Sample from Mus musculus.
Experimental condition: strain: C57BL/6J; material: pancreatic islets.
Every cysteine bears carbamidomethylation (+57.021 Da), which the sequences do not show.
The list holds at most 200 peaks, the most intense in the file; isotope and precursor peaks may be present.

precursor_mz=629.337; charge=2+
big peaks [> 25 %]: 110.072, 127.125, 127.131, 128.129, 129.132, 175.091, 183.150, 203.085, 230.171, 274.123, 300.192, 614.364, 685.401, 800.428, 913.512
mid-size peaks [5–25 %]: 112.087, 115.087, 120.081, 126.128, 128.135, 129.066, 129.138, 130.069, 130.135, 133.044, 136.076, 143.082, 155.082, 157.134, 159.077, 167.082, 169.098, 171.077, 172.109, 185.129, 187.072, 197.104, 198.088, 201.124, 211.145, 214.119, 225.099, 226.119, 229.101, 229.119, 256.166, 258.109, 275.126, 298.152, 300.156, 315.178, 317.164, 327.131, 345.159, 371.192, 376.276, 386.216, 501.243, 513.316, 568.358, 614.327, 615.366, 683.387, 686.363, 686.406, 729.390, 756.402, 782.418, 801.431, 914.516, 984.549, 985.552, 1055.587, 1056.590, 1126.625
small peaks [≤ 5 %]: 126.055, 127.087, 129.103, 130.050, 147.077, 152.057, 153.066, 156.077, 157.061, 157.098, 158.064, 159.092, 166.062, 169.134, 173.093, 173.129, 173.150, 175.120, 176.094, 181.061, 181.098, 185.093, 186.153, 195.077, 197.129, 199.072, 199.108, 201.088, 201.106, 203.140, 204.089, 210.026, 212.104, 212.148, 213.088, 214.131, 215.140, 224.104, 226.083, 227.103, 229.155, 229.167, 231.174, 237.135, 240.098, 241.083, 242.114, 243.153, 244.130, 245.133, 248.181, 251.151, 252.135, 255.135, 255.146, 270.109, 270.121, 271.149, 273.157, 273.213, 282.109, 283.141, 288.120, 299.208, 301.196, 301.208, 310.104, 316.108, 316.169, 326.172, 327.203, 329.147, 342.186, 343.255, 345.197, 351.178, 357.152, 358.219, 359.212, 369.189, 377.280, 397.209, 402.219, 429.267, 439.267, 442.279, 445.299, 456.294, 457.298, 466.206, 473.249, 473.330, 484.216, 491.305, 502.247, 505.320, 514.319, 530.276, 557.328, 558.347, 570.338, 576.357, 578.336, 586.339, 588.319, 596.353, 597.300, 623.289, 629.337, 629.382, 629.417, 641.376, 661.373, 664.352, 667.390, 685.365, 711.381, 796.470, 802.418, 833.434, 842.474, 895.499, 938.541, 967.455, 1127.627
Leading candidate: MAAAIQ[+0.9840]HLFVR, probability 0.90
Matched intensity: 33%
Backbone bonds with an ion: 6 of 10
Observed mass: 1256.659 Da
Residues the ladder does not order: Q6-V10
Assignments:
m/z 110.072: Imm-H
m/z 112.087: Imm-R-NH3
m/z 120.081: Imm-F
m/z 175.091: a(2)
m/z 175.120: y(1)
m/z 176.094: a(2) isotope
m/z 203.085: b(2)
m/z 204.089: b(2) isotope
m/z 214.119: internal-AAA
m/z 256.166: internal-AAI
m/z 274.123: b(3)
m/z 275.126: b(3) isotope
m/z 317.164: a(4)
m/z 327.203: internal-AAAI
m/z 345.159: b(4)
m/z 484.216: b(9)-NH3++
m/z 629.337: p++
m/z 800.428: y(6)
m/z 801.431: y(6) isotope
m/z 913.512: y(7)
m/z 914.516: y(7) isotope
m/z 967.455: b(9)-NH3
m/z 984.549: y(8)
m/z 985.552: y(8) isotope
m/z 1055.587: y(9)
m/z 1056.590: y(9) isotope
m/z 1126.625: y(10)
m/z 1127.627: y(10) isotope